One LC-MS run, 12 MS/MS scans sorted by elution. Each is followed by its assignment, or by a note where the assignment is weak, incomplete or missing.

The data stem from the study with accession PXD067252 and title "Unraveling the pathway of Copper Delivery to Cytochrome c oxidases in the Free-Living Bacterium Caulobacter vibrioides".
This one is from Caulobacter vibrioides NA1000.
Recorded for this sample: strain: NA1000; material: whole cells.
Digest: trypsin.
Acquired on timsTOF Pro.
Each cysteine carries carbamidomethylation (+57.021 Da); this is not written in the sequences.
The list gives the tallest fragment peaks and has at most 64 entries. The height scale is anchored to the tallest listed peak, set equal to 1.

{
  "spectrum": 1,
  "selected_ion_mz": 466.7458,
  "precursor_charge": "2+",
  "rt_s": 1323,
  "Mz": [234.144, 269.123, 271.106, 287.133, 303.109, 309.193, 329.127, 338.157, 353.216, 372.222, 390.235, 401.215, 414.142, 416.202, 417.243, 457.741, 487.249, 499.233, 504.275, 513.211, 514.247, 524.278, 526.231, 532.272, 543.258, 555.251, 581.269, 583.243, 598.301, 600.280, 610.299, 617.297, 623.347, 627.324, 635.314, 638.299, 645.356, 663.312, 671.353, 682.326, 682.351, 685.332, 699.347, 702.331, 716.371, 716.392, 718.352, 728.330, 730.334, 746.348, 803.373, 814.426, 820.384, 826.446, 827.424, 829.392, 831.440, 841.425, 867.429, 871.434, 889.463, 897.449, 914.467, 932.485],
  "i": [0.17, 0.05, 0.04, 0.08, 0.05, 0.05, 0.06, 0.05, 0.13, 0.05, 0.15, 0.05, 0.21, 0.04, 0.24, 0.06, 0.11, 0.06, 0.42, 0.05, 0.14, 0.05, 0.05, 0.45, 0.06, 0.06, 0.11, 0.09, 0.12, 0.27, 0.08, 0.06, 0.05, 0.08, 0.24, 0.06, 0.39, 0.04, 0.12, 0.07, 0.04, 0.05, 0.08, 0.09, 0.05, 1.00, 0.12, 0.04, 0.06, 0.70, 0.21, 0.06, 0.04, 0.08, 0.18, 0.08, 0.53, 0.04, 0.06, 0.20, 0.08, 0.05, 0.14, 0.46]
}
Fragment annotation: {"y2": 234.144, "y4": 390.235, "y5": 504.275, "y6": 635.314, "y7": 718.352, "y8": 831.440, "b5": 543.258, "b6": 600.280, "b7": 699.347, "y4-H2O": 372.222, "y5-NH3": 487.249, "b5-NH3": 526.231, "b7-NH3": 682.326, "a7": 671.353, "p-H2O^2+": 457.741, "p": 932.485, "internal MNG": 303.109, "internal T[-18.0106]MN": 329.127}
Plausible peptides:
- TLT[-18.0106]MNGVSK: good, 85%
Protein match: Aminotransferase (CCNA_01603, A0A0H3C8I0)
Neutral mass: 931.477 Da

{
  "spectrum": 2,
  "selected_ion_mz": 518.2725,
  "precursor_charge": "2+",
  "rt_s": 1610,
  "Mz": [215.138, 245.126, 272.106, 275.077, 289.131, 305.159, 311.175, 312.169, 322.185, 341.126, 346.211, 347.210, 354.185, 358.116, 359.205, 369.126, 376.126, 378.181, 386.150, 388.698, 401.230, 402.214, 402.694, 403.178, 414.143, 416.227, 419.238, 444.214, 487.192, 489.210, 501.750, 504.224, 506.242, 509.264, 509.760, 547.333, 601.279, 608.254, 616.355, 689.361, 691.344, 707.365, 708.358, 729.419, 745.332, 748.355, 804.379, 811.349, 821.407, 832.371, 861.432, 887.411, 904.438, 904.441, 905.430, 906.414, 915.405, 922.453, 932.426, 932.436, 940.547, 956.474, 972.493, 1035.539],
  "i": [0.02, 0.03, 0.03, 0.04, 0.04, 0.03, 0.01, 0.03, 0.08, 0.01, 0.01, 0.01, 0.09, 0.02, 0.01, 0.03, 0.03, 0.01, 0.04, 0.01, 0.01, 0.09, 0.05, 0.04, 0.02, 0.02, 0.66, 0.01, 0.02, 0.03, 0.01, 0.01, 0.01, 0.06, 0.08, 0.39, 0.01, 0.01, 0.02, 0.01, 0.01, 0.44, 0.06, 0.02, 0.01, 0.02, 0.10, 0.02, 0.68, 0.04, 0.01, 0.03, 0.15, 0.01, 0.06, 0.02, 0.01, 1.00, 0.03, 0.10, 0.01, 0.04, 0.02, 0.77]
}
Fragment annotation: {"y2": 322.185, "y3": 419.238, "y4": 547.333, "y5": 707.365, "y5^2+": 354.185, "y6": 821.407, "y7": 922.453, "b2": 215.138, "b4": 489.210, "b7": 861.432, "y2-NH3": 305.159, "y3-H2O": 401.230, "y3-NH3": 402.214, "y6-NH3": 804.379, "y6-NH3^2+": 402.694, "y7-H2O": 904.441, "y7-NH3": 905.430, "p-H2O^2+": 509.264, "p-NH3^2+": 509.760, "p": 1035.539, "internal PF": 245.126, "internal CK": 289.131, "internal TNC-H2O": 358.116, "internal TNC": 376.126, "internal TNCK": 504.224}
Plausible peptides:
- ITNCKPFR: firm, 99%
Protein match: TonB-dependent outer membrane receptor ChvT (chvT, A0A0H3CCA6)
Neutral mass: 1034.530 Da

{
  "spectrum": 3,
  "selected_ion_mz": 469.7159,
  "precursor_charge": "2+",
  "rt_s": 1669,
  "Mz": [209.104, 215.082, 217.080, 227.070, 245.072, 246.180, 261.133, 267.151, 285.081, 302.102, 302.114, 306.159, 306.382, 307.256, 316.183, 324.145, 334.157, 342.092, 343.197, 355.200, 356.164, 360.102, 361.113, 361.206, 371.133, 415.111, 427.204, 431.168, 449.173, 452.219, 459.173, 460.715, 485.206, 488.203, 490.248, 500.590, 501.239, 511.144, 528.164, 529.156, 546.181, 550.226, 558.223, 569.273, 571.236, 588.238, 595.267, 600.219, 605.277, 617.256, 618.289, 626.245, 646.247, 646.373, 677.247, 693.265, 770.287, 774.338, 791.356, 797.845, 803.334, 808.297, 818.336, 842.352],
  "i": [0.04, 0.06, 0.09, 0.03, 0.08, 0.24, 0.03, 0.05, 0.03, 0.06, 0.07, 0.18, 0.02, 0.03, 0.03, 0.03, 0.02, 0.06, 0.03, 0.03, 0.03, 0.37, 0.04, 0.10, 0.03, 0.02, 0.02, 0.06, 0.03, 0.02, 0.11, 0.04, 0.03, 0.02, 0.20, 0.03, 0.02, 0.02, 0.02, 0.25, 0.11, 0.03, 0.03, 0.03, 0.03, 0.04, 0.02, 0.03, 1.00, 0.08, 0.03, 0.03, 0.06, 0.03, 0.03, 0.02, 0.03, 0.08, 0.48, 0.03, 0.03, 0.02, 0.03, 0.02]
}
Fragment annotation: {"y2": 246.180, "y3": 361.206, "y4": 490.248, "y5": 605.277, "y6": 791.356, "b2": 334.157, "b3": 449.173, "y3-H2O": 343.197, "y6-NH3": 774.338, "b3-H2O": 431.168, "a2": 306.159, "p-H2O^2+": 460.715, "internal WD": 302.114, "internal DED-H2O": 342.092, "internal DED": 360.102, "internal DEDV": 459.173, "internal WDED": 546.181}
Plausible peptides:
- FWDEDVK: firm, 98%
Protein match: Glycine--tRNA ligase beta subunit (glyS, A0A0H3C804)
Neutral mass: 937.417 Da

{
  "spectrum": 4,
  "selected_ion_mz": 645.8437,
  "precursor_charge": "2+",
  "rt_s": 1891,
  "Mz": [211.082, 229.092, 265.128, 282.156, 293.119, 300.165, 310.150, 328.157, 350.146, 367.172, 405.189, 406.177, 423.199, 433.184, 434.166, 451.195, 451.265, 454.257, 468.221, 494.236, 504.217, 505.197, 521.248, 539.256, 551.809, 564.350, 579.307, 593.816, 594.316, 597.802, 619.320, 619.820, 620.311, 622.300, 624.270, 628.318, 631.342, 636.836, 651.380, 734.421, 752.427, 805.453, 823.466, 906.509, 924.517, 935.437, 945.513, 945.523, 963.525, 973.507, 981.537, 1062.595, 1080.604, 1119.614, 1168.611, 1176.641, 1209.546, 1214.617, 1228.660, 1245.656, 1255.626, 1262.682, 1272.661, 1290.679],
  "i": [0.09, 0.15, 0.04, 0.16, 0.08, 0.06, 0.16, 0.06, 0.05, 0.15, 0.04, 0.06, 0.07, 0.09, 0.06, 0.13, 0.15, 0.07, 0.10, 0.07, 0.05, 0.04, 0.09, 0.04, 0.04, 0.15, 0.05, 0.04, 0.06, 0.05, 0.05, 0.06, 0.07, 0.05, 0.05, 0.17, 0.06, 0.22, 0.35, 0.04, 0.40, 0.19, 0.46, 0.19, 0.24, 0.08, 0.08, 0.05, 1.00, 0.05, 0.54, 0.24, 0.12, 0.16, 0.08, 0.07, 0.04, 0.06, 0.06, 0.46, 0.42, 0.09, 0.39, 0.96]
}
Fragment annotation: {"y3": 451.265, "y4": 564.350, "y5": 651.380, "y6": 752.427, "y7": 823.466, "y8": 906.509, "y9": 963.525, "y10": 1062.595, "y11": 1119.614, "y12": 1176.641, "b3": 229.092, "b4": 328.157, "b6": 468.221, "b7": 539.256, "y6-H2O": 734.421, "y7-H2O": 805.453, "y9-H2O": 945.513, "b3-H2O": 211.082, "b4-H2O": 310.150, "b5-H2O": 367.172, "b6-NH3": 451.195, "b7-H2O": 521.248, "b8-H2O": 622.300, "a4": 300.165, "p-H2O^2+": 636.836, "p": 1290.679}
Plausible peptides:
- NGGVGT[-18.0106]ATSLYIR: tentative, 55%
Neutral mass: 1289.673 Da

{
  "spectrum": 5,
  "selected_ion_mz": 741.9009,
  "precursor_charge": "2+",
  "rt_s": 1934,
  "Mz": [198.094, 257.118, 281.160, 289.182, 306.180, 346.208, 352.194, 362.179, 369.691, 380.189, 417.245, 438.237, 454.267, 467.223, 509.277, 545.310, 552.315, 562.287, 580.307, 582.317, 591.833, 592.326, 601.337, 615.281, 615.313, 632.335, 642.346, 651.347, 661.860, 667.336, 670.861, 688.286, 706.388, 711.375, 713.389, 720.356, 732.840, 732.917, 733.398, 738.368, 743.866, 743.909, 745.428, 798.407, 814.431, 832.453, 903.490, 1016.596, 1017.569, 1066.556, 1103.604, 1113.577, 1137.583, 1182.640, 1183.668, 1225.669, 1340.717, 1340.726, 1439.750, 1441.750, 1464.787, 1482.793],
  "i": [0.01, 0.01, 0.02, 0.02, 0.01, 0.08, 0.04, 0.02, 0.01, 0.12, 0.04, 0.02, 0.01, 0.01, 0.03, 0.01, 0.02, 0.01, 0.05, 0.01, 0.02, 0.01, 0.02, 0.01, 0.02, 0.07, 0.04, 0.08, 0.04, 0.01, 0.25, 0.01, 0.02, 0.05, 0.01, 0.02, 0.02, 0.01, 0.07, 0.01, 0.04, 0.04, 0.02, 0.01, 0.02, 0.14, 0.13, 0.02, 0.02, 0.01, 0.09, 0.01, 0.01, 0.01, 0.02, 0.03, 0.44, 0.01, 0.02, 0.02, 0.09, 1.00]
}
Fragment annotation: {"y3": 289.182, "y4": 346.208, "y5": 417.245, "y6": 545.310, "y7": 632.335, "y8": 745.428, "y9": 832.453, "y10": 903.490, "y12": 1103.604, "y12^2+": 552.315, "y14^2+": 642.346, "y15": 1340.717, "y15^2+": 670.861, "y16^2+": 706.388, "b5": 380.189, "b6": 467.223, "b7": 580.307, "b8": 651.347, "b9": 738.368, "b12": 1066.556, "b13": 1137.583, "y7-NH3": 615.313, "y9-H2O": 814.431, "y13-H2O": 1182.640, "y13-H2O^2+": 591.833, "y13-NH3^2+": 592.326, "y15-H2O^2+": 661.860, "b5-H2O": 362.179, "b7-H2O": 562.287, "b9-H2O": 720.356, "a5": 352.194, "p-NH3^2+": 733.398, "p": 1482.793}
Plausible peptides:
- AAGT[-18.0106]PSLASLSQAGAAK: tentative, 60%
Neutral mass: 1481.787 Da

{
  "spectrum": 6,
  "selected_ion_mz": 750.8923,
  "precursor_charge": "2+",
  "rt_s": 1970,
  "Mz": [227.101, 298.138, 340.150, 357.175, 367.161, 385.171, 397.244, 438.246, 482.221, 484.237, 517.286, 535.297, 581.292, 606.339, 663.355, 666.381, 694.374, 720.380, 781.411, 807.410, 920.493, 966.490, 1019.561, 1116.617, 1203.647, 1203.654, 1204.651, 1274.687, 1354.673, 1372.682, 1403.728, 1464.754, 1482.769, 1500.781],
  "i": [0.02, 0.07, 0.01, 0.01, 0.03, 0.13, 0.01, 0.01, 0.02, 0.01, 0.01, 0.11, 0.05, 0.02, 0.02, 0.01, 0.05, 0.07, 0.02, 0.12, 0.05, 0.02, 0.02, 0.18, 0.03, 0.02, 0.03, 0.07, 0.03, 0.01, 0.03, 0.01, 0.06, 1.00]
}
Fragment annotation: {"y4": 438.246, "y5": 535.297, "y6": 606.339, "y7": 663.355, "y8": 720.380, "y9": 807.410, "y10": 920.493, "y11": 1019.561, "y12": 1116.617, "y13": 1203.647, "y14": 1274.687, "y15": 1403.728, "b2": 227.101, "b3": 298.138, "b4": 385.171, "b5": 482.221, "b6": 581.292, "b7": 694.374, "b8": 781.411, "b11": 966.490, "b15": 1354.673, "b4-H2O": 367.161, "a4": 357.175, "a7": 666.381, "p": 1500.781, "internal SPVL": 397.244, "y13 M+1": 1204.651}
Plausible peptides:
- PEASPVLSGGAPGPHK: firm, 99%
Protein match: cysteine synthase (CCNA_03740, A0A0H3CE62)
Neutral mass: 1499.770 Da

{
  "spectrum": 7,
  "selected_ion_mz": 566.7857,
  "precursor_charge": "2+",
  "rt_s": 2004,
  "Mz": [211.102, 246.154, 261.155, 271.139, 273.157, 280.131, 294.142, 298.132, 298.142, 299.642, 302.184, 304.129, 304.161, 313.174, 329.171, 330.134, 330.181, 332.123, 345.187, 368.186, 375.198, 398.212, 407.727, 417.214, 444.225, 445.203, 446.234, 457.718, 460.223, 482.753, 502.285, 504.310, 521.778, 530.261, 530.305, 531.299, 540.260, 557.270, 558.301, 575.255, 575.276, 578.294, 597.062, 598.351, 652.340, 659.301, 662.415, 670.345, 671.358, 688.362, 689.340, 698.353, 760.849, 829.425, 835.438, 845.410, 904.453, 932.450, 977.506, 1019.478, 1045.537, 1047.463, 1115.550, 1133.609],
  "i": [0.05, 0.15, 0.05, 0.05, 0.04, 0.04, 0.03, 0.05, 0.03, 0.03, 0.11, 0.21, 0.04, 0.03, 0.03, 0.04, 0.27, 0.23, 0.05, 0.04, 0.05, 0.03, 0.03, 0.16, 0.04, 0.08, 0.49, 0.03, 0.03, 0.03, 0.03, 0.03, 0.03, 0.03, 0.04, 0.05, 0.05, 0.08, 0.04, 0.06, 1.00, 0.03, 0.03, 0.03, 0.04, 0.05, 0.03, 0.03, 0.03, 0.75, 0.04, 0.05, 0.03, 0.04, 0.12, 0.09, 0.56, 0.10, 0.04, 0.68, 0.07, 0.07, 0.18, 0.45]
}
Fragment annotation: {"y2": 246.154, "y3": 375.198, "y4": 446.234, "y5": 575.276, "y6": 688.362, "y7": 835.438, "y8": 904.453, "y9": 1019.478, "b3": 298.142, "b4": 445.203, "y5-H2O": 557.270, "y6-H2O": 670.345, "b3-H2O": 280.131, "a4": 417.214, "internal S[-18.0106]FL": 330.181, "internal DS[-18.0106]F": 332.123}
Plausible peptides:
- LDS[-18.0106]FLEAEAR: good, 90%
Protein match: Methylcrotonyl-CoA carboxylase biotin-containing subunit (CCNA_02250, A0A0H3C9X8)
Neutral mass: 1131.557 Da

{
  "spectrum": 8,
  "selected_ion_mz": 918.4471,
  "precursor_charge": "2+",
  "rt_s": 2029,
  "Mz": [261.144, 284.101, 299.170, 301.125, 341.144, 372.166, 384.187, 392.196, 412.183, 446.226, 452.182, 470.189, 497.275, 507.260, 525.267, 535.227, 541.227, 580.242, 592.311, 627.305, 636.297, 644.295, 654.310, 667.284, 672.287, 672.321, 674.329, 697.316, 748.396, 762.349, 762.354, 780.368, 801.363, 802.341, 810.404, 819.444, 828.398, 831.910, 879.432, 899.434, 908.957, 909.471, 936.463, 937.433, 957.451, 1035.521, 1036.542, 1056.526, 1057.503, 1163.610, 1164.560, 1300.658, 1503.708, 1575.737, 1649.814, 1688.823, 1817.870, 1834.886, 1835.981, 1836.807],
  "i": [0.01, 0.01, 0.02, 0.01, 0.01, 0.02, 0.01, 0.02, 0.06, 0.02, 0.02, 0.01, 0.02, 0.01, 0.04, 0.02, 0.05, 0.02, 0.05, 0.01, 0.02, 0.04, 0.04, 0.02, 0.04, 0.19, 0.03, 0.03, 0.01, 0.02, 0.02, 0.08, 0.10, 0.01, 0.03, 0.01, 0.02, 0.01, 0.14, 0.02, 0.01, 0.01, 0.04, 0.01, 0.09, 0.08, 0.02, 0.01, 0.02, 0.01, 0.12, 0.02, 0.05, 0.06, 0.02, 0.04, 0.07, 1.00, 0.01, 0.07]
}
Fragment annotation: {"y2": 261.144, "y5": 446.226, "y7": 672.321, "y8": 801.363, "y10": 957.451, "y11": 1056.526, "b7": 580.242, "b8": 667.284, "b9": 780.368, "b10": 879.432, "b11": 936.463, "b12": 1035.521, "b13": 1164.560, "b18": 1575.737, "b19": 1688.823, "y7-H2O": 654.310, "b9-H2O": 762.354, "internal GGAI": 299.170, "internal PEGG": 341.144, "internal PEGGA": 412.183, "internal PEGGAI": 525.267}
Plausible peptides:
- AHGAGDASLVGVEPEGGAIE: good, 90%
Protein match: Catalase-peroxidase (katG, O31066)
Neutral mass: 1834.880 Da

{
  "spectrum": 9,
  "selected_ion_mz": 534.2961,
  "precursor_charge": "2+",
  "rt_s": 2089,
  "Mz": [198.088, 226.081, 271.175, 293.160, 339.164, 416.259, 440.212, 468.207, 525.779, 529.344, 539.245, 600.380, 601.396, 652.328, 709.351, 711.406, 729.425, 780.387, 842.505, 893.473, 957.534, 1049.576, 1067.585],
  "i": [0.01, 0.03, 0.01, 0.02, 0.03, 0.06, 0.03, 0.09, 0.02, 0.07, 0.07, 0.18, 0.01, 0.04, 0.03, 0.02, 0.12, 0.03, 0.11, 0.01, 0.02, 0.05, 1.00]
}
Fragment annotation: {"y4": 416.259, "y5": 529.344, "y6": 600.380, "y7": 729.425, "y8": 842.505, "b2": 226.081, "b3": 339.164, "b4": 468.207, "b5": 539.245, "b6": 652.328, "b7": 709.351, "b8": 780.387, "b9": 893.473, "y2-NH3": 271.175, "y7-H2O": 711.406, "a2": 198.088, "a4": 440.212, "p-NH3^2+": 525.779, "p": 1067.585}
Plausible peptides:
- QD[-18.0106]LEALGALR: fair, 70%
Neutral mass: 1066.578 Da

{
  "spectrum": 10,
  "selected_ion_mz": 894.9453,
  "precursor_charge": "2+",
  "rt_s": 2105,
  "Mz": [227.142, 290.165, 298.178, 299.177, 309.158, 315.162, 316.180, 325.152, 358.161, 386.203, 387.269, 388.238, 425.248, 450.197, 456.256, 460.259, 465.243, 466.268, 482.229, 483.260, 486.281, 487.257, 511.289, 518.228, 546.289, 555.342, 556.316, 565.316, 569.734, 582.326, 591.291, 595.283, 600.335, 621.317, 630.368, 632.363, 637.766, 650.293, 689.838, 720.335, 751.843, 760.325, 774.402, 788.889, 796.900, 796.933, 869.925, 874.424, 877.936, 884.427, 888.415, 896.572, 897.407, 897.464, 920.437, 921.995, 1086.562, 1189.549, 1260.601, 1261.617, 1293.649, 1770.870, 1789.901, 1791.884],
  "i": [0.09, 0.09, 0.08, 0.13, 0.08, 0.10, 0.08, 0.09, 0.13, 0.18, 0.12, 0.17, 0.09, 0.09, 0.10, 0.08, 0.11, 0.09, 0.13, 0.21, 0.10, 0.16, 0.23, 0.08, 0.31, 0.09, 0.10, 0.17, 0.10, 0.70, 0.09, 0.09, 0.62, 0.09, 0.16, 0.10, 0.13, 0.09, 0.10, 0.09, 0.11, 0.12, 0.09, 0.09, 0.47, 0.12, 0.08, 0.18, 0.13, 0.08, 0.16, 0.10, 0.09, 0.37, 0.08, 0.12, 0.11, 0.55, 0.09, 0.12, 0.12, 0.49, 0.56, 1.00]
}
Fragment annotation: {"y3": 388.238, "y5": 630.368, "y10": 1189.549, "y10^2+": 595.283, "y11": 1260.601, "b6": 600.335, "b3-H2O": 298.178, "b5-H2O": 511.289, "b6-H2O": 582.326, "internal TVNA": 386.203}
Plausible peptides:
- TLTVNAPMN[+0.9840]SEELVNR: speculative, 30%
Neutral mass: 1787.876 Da

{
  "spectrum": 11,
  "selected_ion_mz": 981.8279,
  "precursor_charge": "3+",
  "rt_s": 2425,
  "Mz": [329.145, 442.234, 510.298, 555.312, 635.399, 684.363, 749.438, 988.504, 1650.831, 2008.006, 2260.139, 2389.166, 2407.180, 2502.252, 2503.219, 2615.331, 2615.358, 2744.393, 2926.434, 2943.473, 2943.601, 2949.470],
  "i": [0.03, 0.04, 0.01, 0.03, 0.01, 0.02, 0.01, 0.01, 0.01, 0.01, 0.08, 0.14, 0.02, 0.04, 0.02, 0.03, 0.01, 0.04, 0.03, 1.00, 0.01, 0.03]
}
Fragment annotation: {"y5": 635.399, "y6": 749.438, "y14": 1650.831, "y21": 2260.139, "y22": 2389.166, "y23": 2502.252, "y24": 2615.331, "y25": 2744.393, "b3": 329.145, "b4": 442.234, "b5": 555.312, "p": 2943.473}
Plausible peptides:
- AQELIEAT[-18.0106]PGAVMPQQFENSANPLIHR: speculative, 30%
Neutral mass: 2942.462 Da

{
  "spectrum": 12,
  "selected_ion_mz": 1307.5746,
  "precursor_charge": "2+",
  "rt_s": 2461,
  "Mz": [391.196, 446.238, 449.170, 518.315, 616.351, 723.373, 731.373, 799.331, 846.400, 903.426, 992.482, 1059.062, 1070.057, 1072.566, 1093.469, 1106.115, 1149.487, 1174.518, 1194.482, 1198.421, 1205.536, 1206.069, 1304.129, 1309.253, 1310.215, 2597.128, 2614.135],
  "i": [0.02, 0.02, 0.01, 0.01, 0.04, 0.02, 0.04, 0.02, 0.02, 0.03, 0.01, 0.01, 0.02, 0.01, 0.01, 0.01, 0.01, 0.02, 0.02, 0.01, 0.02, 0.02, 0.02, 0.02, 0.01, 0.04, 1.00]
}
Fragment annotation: {"b4": 446.238, "b6": 616.351, "b7": 731.373, "b8": 846.400, "b9": 903.426, "p": 2614.135}
Plausible peptides:
- IGFQVADN[+0.9840]GFSQYDEGFNYADAGK: tentative, 60%
Neutral mass: 2613.135 Da